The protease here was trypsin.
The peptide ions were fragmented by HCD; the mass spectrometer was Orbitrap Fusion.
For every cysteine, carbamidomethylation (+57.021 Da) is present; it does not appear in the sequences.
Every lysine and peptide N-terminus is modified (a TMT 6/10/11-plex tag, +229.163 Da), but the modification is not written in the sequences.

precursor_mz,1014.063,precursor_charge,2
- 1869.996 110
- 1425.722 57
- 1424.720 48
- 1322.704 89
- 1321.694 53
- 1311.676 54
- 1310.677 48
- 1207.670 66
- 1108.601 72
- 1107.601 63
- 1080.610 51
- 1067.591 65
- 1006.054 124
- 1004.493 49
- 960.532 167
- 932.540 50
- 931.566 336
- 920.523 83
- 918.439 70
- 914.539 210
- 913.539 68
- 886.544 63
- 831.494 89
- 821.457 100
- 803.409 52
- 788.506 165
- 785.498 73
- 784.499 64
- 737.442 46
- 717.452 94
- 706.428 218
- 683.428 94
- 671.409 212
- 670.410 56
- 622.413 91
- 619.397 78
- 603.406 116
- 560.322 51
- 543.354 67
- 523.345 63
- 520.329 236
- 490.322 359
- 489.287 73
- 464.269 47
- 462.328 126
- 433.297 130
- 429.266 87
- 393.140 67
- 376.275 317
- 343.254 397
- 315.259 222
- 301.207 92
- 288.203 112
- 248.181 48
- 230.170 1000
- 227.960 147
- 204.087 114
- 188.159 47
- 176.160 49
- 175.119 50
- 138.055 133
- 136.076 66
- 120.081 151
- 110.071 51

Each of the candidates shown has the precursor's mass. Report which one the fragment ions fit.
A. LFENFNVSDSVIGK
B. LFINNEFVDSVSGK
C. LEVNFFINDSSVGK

Chosen: B (LFINNEFVDSVSGK).

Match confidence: confident
Annotation: 376.275 y1, 433.297 y2, 520.329 y3, 619.397 y4, 706.428 y5, 821.457 y6, 920.523 y7, 1067.591 y8, 1310.677 y10, 1424.720 y11, 343.254 b1, 490.322 b2, 603.406 b3, 717.452 b4, 831.494 b5, 960.532 b6, 1107.601 b7, 1321.694 b9, 315.259 a1, 462.328 a2, 932.540 a6, 120.081 immonium F, 230.170 cleaved tag, 1108.601 b7 13C, 1311.676 y10 13C, 1425.722 y11 13C